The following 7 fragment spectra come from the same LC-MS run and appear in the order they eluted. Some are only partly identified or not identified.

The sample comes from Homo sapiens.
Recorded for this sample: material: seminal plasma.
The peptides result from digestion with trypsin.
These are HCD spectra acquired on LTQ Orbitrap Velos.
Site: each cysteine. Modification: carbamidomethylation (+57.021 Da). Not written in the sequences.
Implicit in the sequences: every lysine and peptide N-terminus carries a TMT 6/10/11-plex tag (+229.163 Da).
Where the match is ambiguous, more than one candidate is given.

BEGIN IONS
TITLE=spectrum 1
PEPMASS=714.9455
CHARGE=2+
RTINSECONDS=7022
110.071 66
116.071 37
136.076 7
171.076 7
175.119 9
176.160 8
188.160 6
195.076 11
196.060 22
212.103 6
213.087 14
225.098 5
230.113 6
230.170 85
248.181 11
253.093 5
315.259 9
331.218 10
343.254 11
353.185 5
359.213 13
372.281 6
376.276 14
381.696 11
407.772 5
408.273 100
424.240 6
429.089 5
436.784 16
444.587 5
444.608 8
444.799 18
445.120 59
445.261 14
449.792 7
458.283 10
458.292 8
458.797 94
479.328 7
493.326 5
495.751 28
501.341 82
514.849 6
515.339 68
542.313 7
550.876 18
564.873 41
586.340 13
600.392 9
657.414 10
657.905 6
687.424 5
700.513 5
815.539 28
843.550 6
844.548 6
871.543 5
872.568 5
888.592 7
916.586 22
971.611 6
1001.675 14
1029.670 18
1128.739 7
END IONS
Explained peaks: 116.071 = y1 +P, 230.113 = y2 +N, 343.254 = b1 +I, 700.513 = b2 +K, 815.539 = b3 +D, 916.586 = b4 +T, 458.797 = b4 2+, 1029.670 = b5 +I, 515.339 = b5 2+, 1128.739 = b6 +V, 564.873 = b6 2+, 600.392 = b7 2+ +A, 657.414 = b8 2+ +N, 212.103 = y2-H2O, 213.087 = y2-NH3, 449.792 = b4-H2O 2+, 315.259 = a1, 888.592 = a4, 1001.675 = a5, 687.424 = int(KDTI), 230.170 = whole tag
Putative peptide: IKDTIVANP - 99%
Mods: only the fixed ones; Intensity explained: 43%; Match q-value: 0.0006; Taxon: Homo sapiens

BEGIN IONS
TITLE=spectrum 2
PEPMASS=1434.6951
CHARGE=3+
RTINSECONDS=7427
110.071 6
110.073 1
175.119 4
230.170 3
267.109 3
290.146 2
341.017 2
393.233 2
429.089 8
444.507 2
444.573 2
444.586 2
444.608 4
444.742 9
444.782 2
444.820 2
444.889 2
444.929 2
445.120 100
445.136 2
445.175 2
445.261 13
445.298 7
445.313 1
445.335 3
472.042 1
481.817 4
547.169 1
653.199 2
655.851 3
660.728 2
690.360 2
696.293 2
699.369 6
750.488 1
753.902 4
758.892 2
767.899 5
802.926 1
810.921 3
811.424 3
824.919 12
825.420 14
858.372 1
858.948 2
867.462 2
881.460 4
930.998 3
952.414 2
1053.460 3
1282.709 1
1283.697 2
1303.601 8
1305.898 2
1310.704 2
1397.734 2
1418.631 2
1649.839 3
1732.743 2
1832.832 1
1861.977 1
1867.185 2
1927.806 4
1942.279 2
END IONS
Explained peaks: 175.119 = y1 +R, 290.146 = y2 +D, 696.293 = y5 +YNE, 952.414 = y7 +QQ, 1053.460 = y8 +T, 1303.601 = y10 +HL, 1418.631 = y11 +D, 1732.743 = y14 +AQD, 393.233 = b1 +Y, 750.488 = b2 +K, 1310.704 = b7, 655.851 = b7 2+, 1397.734 = b8 +S, 699.369 = b8 2+, 767.899 = b9 2+ +H, 824.919 = b10 2+ +N, 881.460 = b11 2+ +I, 930.998 = b12 2+ +V, 858.372 = y14-NH3 2+, 690.360 = b8-H2O 2+, 758.892 = b9-H2O 2+, 1282.709 = a7, 110.071 = immonium H, 230.170 = whole tag, 825.420 = b10 2+ isotope
Putative peptide: YKQESSESHNIVITEHEVAQDDHLTQQYNEDR selected as M+1 - 95%
Mods: only the fixed ones; Intensity explained: 31%; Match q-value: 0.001; Taxon: Homo sapiens

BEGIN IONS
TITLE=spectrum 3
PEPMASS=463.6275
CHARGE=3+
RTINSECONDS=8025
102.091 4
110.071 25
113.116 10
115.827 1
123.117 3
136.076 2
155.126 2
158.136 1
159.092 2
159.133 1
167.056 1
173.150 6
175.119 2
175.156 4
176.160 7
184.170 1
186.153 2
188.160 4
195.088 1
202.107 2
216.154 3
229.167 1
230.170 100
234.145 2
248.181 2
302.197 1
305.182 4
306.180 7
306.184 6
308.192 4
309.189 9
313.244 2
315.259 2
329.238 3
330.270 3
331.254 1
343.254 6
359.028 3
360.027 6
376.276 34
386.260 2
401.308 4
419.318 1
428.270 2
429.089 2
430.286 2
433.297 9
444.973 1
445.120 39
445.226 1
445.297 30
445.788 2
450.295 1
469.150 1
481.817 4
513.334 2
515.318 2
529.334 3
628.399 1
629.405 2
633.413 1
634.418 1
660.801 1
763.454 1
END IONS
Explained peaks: 376.276 = y1 +K, 513.334 = y2 +H, 343.254 = b1 +L, 430.286 = b2 +S, 763.454 = b5 +LYG, 315.259 = a1, 110.071 = immonium H, 136.076 = immonium Y, 230.170 = whole tag
Putative peptide: LSLYGIHK - 65%

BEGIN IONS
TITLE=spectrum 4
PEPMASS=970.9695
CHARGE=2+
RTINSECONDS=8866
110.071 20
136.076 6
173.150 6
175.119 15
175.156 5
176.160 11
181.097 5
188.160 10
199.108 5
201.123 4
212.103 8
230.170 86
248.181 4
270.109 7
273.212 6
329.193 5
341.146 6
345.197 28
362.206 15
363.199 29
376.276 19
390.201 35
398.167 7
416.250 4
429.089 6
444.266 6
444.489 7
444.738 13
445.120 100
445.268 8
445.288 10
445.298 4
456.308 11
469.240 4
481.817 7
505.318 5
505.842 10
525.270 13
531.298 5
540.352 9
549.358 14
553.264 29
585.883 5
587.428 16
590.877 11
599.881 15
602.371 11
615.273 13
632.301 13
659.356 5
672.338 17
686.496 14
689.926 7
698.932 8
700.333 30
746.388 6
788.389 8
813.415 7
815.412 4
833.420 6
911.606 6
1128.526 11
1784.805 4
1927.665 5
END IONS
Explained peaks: 175.119 = y1 +R, 363.199 = y3 +ST, 632.301 = y6 +PGD, 788.389 = y8 +GV, 1128.526 = y11 +PNE, 390.201 = b1 +C, 553.264 = b2 +Y, 700.333 = b3 +F, 813.415 = b4 +I, 615.273 = y6-NH3, 362.206 = a1, 525.270 = a2, 672.338 = a3, 270.109 = int(PGD), 341.146 = int(PNE), 398.167 = int(PNEG), 136.076 = immonium Y, 230.170 = whole tag
Putative peptide: CYFIPNEGVPGDSTR - 99%
Mods: only the fixed ones; Intensity explained: 42%; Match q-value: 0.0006; Taxon: Homo sapiens

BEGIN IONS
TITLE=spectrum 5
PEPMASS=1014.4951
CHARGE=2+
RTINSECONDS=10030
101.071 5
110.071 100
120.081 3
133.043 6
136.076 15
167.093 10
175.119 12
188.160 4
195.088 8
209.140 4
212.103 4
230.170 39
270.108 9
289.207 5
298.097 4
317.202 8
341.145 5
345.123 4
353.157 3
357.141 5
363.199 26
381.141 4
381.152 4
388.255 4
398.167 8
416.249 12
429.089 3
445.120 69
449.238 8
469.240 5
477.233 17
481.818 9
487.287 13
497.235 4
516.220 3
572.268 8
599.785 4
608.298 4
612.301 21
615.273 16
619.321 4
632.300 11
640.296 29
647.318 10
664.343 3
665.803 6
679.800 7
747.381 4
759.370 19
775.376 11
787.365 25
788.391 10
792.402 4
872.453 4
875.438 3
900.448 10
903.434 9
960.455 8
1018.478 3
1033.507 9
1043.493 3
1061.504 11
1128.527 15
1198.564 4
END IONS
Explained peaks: 175.119 = y1 +R, 363.199 = y3 +ST, 632.300 = y6 +PGD, 788.391 = y8 +GV, 1128.527 = y11 +PNE, 317.202 = b1 +S, 477.233 = b2 +C, 640.296 = b3 +Y, 787.365 = b4 +F, 900.448 = b5 +I, 615.273 = y6-NH3, 289.207 = a1, 449.238 = a2, 612.301 = a3, 759.370 = a4, 872.453 = a5, 270.108 = int(PGD), 341.145 = int(PNE), 357.141 = int(PGDS), 398.167 = int(PNEG), 497.235 = int(PNEGV), 120.081 = immonium F, 133.043 = immonium C(cam), 136.076 = immonium Y, 230.170 = whole tag
Putative peptide: SCYFIPNEGVPGDSTR - 90%
Mods: only the fixed ones; Intensity explained: 46%; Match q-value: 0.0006; Taxon: Homo sapiens

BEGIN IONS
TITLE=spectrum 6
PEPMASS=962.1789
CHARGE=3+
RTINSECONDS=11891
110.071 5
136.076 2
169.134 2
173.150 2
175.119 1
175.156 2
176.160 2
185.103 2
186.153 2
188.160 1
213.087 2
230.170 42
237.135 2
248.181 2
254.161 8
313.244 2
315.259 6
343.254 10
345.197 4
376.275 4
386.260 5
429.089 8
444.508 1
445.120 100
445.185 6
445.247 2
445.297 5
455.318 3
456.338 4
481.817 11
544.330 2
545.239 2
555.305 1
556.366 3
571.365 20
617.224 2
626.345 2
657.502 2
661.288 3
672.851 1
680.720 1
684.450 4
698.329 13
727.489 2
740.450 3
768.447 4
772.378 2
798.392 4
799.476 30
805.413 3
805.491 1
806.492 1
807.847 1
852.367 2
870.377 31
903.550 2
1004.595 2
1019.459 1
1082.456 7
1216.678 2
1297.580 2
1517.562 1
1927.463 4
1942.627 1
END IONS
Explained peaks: 806.492 = y5, 903.550 = y6 +P, 1004.595 = y7 +T, 1216.678 = y9 +PD, 343.254 = b1 +L, 456.338 = b2 +L, 571.365 = b3 +D, 684.450 = b4 +L, 799.476 = b5 +D, 315.259 = a1, 556.366 = int(TPK), 617.224 = int(PTMDGD), 698.329 = int(PRPTMD), 768.447 = int(PDTPK), 230.170 = whole tag
Putative peptide: LLDLDPRPTMDGDPDTPKPVSF - 90%
Mods: only the fixed ones; Intensity explained: 35%; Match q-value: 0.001; Taxon: Homo sapiens

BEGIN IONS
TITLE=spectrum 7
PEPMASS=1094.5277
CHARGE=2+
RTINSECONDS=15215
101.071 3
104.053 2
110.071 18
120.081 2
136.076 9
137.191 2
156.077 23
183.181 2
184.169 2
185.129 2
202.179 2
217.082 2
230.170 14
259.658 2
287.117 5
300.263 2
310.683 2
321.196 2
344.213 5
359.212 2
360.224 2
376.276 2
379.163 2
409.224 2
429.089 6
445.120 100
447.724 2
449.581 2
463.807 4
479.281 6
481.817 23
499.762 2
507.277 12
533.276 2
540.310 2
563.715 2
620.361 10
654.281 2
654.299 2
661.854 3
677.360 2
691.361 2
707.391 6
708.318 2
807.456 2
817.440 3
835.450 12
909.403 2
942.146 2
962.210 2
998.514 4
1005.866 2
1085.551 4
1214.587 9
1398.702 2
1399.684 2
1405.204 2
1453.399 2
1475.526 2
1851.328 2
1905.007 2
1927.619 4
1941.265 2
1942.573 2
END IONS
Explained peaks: 156.077 = y1 +H, 287.117 = y2 +M, 344.213 = b1 +N, 507.277 = b2 +Y, 620.361 = b3 +I, 707.391 = b4 +S, 835.450 = b5 +Q, 998.514 = b6 +Y, 1085.551 = b7 +S, 1214.587 = b8 +E, 1398.702 = b10 +IA, 817.440 = b5-H2O, 479.281 = a2, 807.456 = a5, 379.163 = int(SQY), 101.071 = immonium Q, 104.053 = immonium M, 110.071 = immonium H, 136.076 = immonium Y, 230.170 = whole tag
Putative peptide: NYISQYSEIAIQMMMH - 99%
Mods: only the fixed ones; Intensity explained: 42%; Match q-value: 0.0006; Taxon: Homo sapiens